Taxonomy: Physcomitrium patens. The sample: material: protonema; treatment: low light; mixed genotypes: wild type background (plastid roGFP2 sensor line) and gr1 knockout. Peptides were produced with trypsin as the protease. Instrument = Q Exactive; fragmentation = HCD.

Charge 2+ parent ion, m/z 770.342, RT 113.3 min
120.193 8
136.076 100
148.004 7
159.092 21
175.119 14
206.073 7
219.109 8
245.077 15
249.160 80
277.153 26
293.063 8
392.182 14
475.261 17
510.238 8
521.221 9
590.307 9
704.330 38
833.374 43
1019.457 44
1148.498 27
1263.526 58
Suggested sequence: YLDEWENDSNVR - almost certain
Modifications: none
Calculated monoisotopic mass: 1538.6638 Da
Intensity explained: 91%
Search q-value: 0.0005
Residues the ladder does not order: Y1-L2, N7-D8, S9-V11
Identified fragments:
y1 175.119
y4 475.261
y6 704.330
y7 833.374
y8 1019.457
y8 2+ 510.238
y9 1148.498
y10 1263.526
b2 277.153
b3 392.182
b4 521.221
a2 249.160
internal DE 245.077
imm. Y 136.076
imm. W 159.092